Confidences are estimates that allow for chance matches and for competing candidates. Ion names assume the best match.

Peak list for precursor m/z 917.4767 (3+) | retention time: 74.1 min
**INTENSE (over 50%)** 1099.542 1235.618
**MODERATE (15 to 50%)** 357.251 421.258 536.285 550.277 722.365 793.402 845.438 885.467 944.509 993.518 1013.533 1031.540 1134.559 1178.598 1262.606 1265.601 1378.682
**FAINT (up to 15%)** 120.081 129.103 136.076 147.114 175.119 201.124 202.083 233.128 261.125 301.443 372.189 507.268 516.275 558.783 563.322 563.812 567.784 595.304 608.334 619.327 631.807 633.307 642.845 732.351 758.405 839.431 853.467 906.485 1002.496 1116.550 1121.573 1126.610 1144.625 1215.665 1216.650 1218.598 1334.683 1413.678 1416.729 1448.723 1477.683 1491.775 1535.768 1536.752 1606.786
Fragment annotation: y1 +R at 175.119, y3 +FV at 421.258, y4 +D at 536.285, y5 +W at 722.365, y6 +A at 793.402, y7 +L at 906.485, y8 +S at 993.518, y9 +Q at 1121.573, y10 +G at 1178.598, y11 +G at 1235.618, y12 +V at 1334.683, y13 +N at 1448.723, y14 +S at 1535.768, y15 +A at 1606.786, b3 +KQD at 372.189, b7 at 732.351, b8 +I at 845.438, b9 +V at 944.509, b10 +S at 1031.540, b10(2+) at 516.275, b11 +I at 1144.625, b12 +A at 1215.665, b12(2+) at 608.334, b14 +SN at 1416.729, b15(2+) +V at 758.405, y11-NH3 at 1218.598, b10-H2O at 1013.533, b10-H2O(2+) at 507.268, b11-H2O at 1126.610, b11-H2O(2+) at 563.812, b13-H2O(2+) at 642.845, internal-SI at 201.124, internal-SN at 202.083, imm. F at 120.081
Best match: KQDATSTIVSIASNVGGQSLAWDFVR
How sure: confident, 99%
Chemical formula: C120H192N34O40; Monoisotopic mass: 2749.4035 Da; Mass error: +1.7 ppm; Explained intensity: 57%; Bond coverage: 19 of 25; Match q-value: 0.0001; From protein: Aminopeptidase (anpepb.1, A4FUN4); Residues: 853-878; Precursor neutral mass: 2749.408 Da
Probably mixed in: AFLSIHSYSQMLLYPYGYTQTAAK (3+, m/z 918.46): y1 at 147.114, y8 at 839.431, y9 at 1002.496, y10 at 1099.542, b10 at 1134.559, y11 at 1262.606, b11 at 1265.601, b12 at 1378.682, b13 at 1491.775

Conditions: Organism of origin: Danio rerio. Sample conditions: material: gastrointestinal tract. Proteins were digested with trypsin. Acquired on Q Exactive HF with HCD.